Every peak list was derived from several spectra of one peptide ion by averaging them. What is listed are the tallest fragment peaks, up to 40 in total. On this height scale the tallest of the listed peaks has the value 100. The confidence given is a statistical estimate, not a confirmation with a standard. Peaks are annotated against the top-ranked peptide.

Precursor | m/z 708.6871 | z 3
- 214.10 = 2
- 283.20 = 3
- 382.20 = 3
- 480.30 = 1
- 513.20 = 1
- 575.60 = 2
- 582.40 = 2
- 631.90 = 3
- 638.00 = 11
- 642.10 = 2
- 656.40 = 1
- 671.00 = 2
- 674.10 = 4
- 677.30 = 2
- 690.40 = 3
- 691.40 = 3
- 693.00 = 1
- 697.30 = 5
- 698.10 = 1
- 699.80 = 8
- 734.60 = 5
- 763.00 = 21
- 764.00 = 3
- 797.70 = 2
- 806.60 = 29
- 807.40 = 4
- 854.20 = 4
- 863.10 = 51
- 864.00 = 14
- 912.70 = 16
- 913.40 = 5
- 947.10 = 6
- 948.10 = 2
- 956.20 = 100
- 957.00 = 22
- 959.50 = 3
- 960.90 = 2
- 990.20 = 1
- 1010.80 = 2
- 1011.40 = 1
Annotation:
ion	m/z
b2	214.10
b3-H2O	283.20
b4-H2O	382.20
y20^3	638.00
y12^2	642.10
y15^2	734.60
y16^2	763.00
y17^2	806.60
y18^2	863.10
y19^2	912.70
y20-H2O^2	947.10
y20^2	956.20
y9	959.50
b20^2	960.90
Interpretation: NVSVISGGGAGHEPTHSSFVGK (prob. 99%)
Mods: none
Calculated mass: 2123.0396 Da
Intensity explained: 72%
Bonds covered: 9 of 21
Protein match: Dihydroxyacetone kinase 1 (dak1, O13902)
Organism: Schizosaccharomyces pombe
Order taken from the database: N1-V2, G8-A10, G11-E13, P14-V20, G21-K22

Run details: The sample was obtained from Schizosaccharomyces pombe. Fragmentation mode: CID. Fragment masses are of low resolution, good to about 0.5 m/z.